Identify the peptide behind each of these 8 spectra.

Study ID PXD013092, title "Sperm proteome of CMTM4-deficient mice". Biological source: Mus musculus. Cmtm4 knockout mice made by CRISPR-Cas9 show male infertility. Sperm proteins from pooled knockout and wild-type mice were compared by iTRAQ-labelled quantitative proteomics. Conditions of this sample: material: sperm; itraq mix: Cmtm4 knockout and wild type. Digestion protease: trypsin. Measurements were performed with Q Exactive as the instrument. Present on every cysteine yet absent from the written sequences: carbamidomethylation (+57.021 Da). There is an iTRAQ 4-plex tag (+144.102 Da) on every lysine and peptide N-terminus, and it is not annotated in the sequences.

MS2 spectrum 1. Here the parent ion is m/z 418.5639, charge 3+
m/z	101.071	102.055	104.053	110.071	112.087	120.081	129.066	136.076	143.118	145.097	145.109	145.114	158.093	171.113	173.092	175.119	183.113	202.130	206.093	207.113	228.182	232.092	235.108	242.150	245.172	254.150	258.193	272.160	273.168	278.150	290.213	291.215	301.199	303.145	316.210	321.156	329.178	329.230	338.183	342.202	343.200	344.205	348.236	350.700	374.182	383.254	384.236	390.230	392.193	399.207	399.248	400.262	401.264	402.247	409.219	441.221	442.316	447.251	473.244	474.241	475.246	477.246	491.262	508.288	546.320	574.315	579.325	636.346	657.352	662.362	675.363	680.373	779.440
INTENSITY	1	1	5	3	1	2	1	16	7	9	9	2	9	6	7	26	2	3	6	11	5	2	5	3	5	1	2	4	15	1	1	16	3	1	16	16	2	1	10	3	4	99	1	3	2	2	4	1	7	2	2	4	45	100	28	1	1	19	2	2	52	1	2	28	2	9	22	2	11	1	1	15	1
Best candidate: GAAMVTAVAYR
Match probability: 99%
Fragment ions: immonium M at 104.05; immonium R-NH3 at 112.09; immonium Y at 136.08; AV-CO internal at 143.12; TA-CO internal at 145.10; tag ion at 145.11; y(1)-NH3 at 158.09; AV internal at 171.11; TA internal at 173.09; y(1) at 175.12; b(1) at 202.13; AY-CO internal at 207.11; AY internal at 235.11; AVA internal at 242.15; a(2) at 245.17; VTA-H2O internal at 254.15; VTA internal at 272.16; b(2) at 273.17; a(3) at 316.21; y(2)-NH3 at 321.16; y(2) at 338.18; TAVA internal at 343.20; b(3) at 344.21; y(3)-NH3 at 392.19; y(3) at 409.22; a(4) at 447.25; b(4) at 475.25; y(9)++ at 491.26; y(4) at 508.29; a(5) at 546.32; b(5) at 574.32; y(5) at 579.33; b(6)-H2O at 657.35; y(6)-H2O at 662.36; b(6) at 675.36; y(6) at 680.37; y(7) at 779.44

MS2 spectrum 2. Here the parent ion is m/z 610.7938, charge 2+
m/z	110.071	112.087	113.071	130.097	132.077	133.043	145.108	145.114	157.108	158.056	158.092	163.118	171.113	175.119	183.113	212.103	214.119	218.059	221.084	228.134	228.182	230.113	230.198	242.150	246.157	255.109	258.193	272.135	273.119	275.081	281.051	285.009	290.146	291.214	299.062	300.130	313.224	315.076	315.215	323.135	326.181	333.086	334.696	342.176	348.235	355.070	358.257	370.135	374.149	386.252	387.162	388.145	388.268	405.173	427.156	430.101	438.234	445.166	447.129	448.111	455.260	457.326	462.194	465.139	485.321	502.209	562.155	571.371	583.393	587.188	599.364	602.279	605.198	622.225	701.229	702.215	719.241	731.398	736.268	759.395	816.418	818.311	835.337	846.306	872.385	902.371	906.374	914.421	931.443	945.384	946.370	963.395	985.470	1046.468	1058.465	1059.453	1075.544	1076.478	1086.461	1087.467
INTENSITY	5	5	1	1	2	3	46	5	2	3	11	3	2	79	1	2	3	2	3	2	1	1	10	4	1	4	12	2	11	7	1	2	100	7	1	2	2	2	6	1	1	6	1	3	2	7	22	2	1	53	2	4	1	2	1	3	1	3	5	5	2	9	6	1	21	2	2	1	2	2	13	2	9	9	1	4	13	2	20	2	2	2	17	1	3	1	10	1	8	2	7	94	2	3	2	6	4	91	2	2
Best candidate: IGAVNCGDDR
Match probability: 99%
Fragment ions: immonium R-NH3 at 112.09; immonium C(cam) at 133.04; tag ion at 145.11; y(1)-H2O at 157.11; y(1)-NH3 at 158.09; AV internal at 171.11; y(1) at 175.12; VN internal at 214.12; CG internal at 218.06; GAV internal at 228.13; a(1) at 230.20; b(1) at 258.19; y(2)-H2O at 272.14; y(2)-NH3 at 273.12; NC internal at 275.08; y(2) at 290.15; b(2) at 315.22; CGD internal at 333.09; GAVN internal at 342.18; a(3) at 358.26; VNC internal at 374.15; b(3) at 386.25; y(3)-H2O at 387.16; y(3)-NH3 at 388.15; y(3) at 405.17; y(4)-NH3 at 445.17; NCGD internal at 447.13; CGDD internal at 448.11; a(4) at 457.33; y(4) at 462.19; b(4) at 485.32; a(5) at 571.37; b(5) at 599.36; prec-NH3++ at 602.28; y(5)-NH3 at 605.20; y(5) at 622.23; y(6)-NH3 at 719.24; a(6) at 731.40; y(6) at 736.27; b(6) at 759.40; b(7) at 816.42; y(7)-NH3 at 818.31; y(7) at 835.34; y(8) at 906.37; b(8)-NH3 at 914.42; b(8) at 931.44; y(9)-H2O at 945.38; y(9)-NH3 at 946.37; y(9) at 963.40; b(9) at 1046.47

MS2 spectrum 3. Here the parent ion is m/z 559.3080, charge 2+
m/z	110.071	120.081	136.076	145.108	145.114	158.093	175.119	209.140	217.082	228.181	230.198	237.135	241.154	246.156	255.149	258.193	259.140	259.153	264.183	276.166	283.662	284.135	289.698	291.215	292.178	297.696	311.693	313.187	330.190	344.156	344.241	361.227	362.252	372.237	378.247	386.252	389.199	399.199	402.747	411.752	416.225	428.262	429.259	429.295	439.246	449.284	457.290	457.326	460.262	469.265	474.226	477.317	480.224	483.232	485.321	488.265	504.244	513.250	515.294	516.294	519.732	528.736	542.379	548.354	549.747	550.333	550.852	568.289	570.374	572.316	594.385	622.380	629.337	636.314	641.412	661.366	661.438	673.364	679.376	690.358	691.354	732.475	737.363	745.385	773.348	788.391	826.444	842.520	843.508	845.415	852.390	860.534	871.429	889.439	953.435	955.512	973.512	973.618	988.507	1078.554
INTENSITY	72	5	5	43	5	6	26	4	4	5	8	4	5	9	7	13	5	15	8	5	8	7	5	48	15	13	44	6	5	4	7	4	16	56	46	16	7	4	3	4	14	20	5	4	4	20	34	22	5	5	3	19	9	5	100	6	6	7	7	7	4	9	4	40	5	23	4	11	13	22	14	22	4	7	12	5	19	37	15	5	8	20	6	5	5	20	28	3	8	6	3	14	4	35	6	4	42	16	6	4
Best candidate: FFETSAK
Match probability: 90%
Fragment ions: immonium F at 120.08; tag ion at 145.11; a(1) at 264.18; y(1) at 291.22; b(1) at 292.18; y(2)-H2O at 344.24; y(2) at 362.25; b(2) at 439.25; y(3) at 449.28; y(4) at 550.33; b(3) at 568.29; y(5)-H2O at 661.37; y(5) at 679.38; y(6) at 826.44

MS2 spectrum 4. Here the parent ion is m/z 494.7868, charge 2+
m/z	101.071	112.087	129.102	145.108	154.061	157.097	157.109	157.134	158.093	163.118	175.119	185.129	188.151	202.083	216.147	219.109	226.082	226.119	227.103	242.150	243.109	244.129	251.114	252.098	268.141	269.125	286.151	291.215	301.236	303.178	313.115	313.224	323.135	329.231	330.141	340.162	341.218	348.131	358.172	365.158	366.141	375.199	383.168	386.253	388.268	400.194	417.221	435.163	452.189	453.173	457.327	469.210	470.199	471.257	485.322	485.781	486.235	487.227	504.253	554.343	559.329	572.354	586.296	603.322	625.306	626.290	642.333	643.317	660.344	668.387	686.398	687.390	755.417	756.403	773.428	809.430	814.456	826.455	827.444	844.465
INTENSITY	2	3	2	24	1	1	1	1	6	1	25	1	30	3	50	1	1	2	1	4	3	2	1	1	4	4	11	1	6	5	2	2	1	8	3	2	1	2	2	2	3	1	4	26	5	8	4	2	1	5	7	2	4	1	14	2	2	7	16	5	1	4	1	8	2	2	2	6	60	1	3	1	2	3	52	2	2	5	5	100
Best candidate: AIGVSNQR
Match probability: 99%
Fragment ions: immonium Q at 101.07; immonium R-NH3 at 112.09; GV-CO internal at 129.10; tag ion at 145.11; GV internal at 157.10; y(1)-H2O at 157.11; y(1)-NH3 at 158.09; y(1) at 175.12; a(1) at 188.15; SN internal at 202.08; b(1) at 216.15; GVS-H2O internal at 226.12; NQ internal at 243.11; GVS internal at 244.13; y(2)-NH3 at 286.15; a(2) at 301.24; y(2) at 303.18; b(2) at 329.23; SNQ internal at 330.14; GVSN internal at 358.17; b(3) at 386.25; y(3)-NH3 at 400.19; y(3) at 417.22; a(4) at 457.33; b(4) at 485.32; prec-H2O++ at 485.78; y(4)-NH3 at 487.23; y(4) at 504.25; b(5)-H2O at 554.34; b(5) at 572.35; y(5)-NH3 at 586.30; y(5) at 603.32; y(6)-H2O at 642.33; y(6)-NH3 at 643.32; y(6) at 660.34; b(6)-H2O at 668.39; b(6) at 686.40; y(7)-H2O at 755.42; y(7)-NH3 at 756.40; y(7) at 773.43; b(7) at 814.46

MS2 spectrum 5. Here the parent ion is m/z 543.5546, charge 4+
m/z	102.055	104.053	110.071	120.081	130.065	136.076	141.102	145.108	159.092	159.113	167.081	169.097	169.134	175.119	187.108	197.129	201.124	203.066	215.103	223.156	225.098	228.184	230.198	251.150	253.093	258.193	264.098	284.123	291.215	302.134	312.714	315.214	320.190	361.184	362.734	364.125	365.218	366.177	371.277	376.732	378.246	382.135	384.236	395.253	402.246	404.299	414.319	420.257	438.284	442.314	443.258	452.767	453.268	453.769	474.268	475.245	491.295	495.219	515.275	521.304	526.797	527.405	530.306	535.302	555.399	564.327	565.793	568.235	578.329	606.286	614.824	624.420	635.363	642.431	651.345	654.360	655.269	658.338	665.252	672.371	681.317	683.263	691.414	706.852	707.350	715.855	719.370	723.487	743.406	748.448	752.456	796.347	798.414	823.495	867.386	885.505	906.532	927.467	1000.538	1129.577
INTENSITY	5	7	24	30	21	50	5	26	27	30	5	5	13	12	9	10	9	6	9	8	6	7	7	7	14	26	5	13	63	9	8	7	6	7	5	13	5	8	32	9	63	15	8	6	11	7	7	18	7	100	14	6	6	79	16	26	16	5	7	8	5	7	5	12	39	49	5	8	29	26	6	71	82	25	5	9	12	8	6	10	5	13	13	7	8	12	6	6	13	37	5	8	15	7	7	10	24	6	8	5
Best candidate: LIALSVDSVEDHLAWSK
Match probability: 99%
Fragment ions: immonium E at 102.06; immonium H at 110.07; tag ion at 145.11; immonium W at 159.09; SV-CO internal at 159.11; SV-H2O internal at 169.10; SV internal at 187.11; LS internal at 201.12; DS internal at 203.07; VD internal at 215.10; HL-CO internal at 223.16; DH-CO internal at 225.10; a(1) at 230.20; HL internal at 251.15; DH internal at 253.09; b(1) at 258.19; SVD-H2O internal at 284.12; y(1) at 291.22; SVD internal at 302.13; EDH-H2O internal at 364.13; DHL internal at 366.18; b(2) at 371.28; y(2) at 378.25; EDH internal at 382.14; a(3) at 414.32; b(3) at 442.31; y(6)++ at 443.26; EDHL internal at 495.22; a(4) at 527.41; b(4) at 555.40; y(3) at 564.33; y(9)++ at 614.82; b(5)-H2O at 624.42; y(4) at 635.36; b(5) at 642.43; y(10)++ at 658.34; y(11)-H2O++ at 706.85; y(11)-H2O++ M+1 at 707.35; y(11)++ at 715.86; b(6)-H2O at 723.49; y(5) at 748.45; y(6) at 885.51; y(7) at 1000.54; y(8) at 1129.58

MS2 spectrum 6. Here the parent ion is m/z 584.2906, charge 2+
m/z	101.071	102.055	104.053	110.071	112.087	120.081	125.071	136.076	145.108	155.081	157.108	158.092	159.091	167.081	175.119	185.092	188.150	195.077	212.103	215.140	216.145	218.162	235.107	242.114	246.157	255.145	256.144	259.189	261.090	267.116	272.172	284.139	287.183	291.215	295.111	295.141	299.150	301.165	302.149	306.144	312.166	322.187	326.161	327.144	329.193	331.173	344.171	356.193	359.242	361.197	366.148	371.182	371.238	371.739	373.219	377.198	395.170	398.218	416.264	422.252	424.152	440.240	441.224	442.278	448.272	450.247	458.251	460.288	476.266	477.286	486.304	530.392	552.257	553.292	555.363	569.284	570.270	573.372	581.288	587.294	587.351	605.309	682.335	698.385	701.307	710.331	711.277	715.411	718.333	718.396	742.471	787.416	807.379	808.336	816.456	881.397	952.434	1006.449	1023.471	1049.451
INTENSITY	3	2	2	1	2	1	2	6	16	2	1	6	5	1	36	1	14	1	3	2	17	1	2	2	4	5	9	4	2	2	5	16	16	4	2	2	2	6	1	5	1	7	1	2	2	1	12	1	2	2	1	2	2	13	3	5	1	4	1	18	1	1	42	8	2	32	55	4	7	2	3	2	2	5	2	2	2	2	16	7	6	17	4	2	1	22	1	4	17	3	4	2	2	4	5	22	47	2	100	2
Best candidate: AAYMEPWR
Match probability: 99%
Fragment ions: immonium E at 102.06; immonium M at 104.05; immonium R-NH3 at 112.09; immonium Y at 136.08; tag ion at 145.11; y(1)-H2O at 157.11; y(1)-NH3 at 158.09; immonium W at 159.09; y(1) at 175.12; a(1) at 188.15; b(1) at 216.15; AY internal at 235.11; PW-CO internal at 256.14; a(2) at 259.19; ME internal at 261.09; YM-CO internal at 267.12; PW internal at 284.14; b(2) at 287.18; YM internal at 295.11; y(2)-NH3 at 344.17; y(2) at 361.20; AYM internal at 366.15; a(3) at 422.25; YME internal at 424.15; y(3)-H2O at 440.24; y(3)-NH3 at 441.22; b(3) at 450.25; y(3) at 458.25; a(4) at 553.29; y(4)-H2O at 569.28; y(4)-NH3 at 570.27; b(4) at 581.29; y(4) at 587.29; a(5) at 682.34; y(5)-NH3 at 701.31; b(5) at 710.33; y(5) at 718.33; b(6) at 807.38; y(6) at 881.40; y(7) at 952.43

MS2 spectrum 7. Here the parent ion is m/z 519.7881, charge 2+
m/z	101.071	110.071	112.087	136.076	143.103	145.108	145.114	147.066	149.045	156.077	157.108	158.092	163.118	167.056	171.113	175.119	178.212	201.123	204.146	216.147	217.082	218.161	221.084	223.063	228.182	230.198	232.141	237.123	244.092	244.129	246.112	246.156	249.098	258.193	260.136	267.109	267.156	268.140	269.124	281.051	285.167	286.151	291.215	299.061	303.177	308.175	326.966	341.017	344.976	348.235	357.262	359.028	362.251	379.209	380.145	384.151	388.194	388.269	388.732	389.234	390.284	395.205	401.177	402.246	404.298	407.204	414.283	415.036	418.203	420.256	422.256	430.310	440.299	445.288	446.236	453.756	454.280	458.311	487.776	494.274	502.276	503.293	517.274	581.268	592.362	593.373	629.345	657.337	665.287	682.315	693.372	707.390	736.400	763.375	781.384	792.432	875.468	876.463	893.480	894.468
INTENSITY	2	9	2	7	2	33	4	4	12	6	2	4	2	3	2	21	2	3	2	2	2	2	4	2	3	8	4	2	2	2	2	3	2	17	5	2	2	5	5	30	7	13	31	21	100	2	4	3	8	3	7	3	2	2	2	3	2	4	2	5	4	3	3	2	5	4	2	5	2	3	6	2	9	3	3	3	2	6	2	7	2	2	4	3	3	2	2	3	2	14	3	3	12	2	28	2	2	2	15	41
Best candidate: IVTYDQR
Match probability: 99%
Fragment ions: immonium Q at 101.07; immonium R-NH3 at 112.09; immonium Y at 136.08; tag ion at 145.11; y(1)-H2O at 157.11; y(1)-NH3 at 158.09; y(1) at 175.12; a(1) at 230.20; b(1) at 258.19; y(2)-H2O at 285.17; y(2)-NH3 at 286.15; y(2) at 303.18; b(2) at 357.26; TYD internal at 380.15; y(3)-NH3 at 401.18; y(3) at 418.20; a(3) at 430.31; b(3)-H2O at 440.30; b(3) at 458.31; y(4) at 581.27; y(5)-NH3 at 665.29; y(5) at 682.32; b(5) at 736.40; y(6)-H2O at 763.38; y(6) at 781.38

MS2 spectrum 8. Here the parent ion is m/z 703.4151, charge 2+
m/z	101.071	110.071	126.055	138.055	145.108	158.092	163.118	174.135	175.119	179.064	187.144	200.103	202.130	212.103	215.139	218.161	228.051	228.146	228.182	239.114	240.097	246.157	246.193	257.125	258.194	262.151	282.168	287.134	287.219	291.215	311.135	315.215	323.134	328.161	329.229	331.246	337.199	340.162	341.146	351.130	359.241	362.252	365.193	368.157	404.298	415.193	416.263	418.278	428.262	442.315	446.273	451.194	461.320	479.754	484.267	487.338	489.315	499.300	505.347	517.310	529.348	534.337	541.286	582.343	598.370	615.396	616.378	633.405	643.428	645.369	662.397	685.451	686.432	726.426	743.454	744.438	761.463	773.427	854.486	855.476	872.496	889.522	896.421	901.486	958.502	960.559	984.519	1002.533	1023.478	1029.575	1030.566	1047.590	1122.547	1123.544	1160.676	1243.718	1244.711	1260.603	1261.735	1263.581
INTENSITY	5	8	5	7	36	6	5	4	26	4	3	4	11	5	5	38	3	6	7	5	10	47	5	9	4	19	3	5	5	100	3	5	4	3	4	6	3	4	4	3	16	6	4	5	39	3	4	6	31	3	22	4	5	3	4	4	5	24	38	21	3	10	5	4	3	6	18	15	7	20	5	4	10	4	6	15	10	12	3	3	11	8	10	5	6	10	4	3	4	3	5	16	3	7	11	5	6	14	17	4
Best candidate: TLSAQQQTLK
Match probability: 99%
Fragment ions: immonium Q at 101.07; tag ion at 145.11; TL-CO internal at 187.14; AQ internal at 200.10; TL internal at 215.14; a(1) at 218.16; b(1) at 246.16; QQ internal at 257.13; SAQ internal at 287.13; y(1) at 291.22; AQQ internal at 328.16; a(2) at 331.25; b(2) at 359.24; y(2) at 404.30; SAQQ internal at 415.19; a(3) at 418.28; b(3)-H2O at 428.26; b(3) at 446.27; y(3)-H2O at 487.34; a(4) at 489.32; b(4)-H2O at 499.30; y(3) at 505.35; b(4) at 517.31; y(4)-H2O at 615.40; y(4)-NH3 at 616.38; y(4) at 633.41; b(5) at 645.37; y(5)-H2O at 743.45; y(5)-NH3 at 744.44; y(5) at 761.46; b(6) at 773.43; y(6)-NH3 at 872.50; y(6) at 889.52; b(7) at 901.49; y(7) at 960.56; b(8)-H2O at 984.52; b(8) at 1002.53; y(8)-H2O at 1029.58; y(8)-NH3 at 1030.57; y(8) at 1047.59; y(9) at 1160.68